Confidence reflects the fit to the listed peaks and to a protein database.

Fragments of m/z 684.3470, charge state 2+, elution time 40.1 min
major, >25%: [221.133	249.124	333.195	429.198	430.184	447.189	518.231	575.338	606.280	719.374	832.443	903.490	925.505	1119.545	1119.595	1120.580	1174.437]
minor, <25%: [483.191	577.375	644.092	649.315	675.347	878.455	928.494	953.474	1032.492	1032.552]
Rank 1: TFSEAIISGEWK
Probability: 99%
Mods: none
Precursor mass error: +1.9 ppm
Share of listed intensity explained: 42%
Source protein: Glucose-6-phosphate isomerase (pgi, P0A6T2)
Residues the ladder does not order: T1-F2, S8-E10, W11-K12
Matched peaks: 249.124 b2, 333.195 y2, 447.189 b4-H2O, 518.231 b5-H2O, 606.280 y5, 649.315 b6, 675.347 parent-H2O++, 719.374 y6, 832.443 y7, 903.490 y8, 1032.552 y9

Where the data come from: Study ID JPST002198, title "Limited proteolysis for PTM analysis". Proteins were cut into peptides with trypsin. MS used: TripleTOF 5600.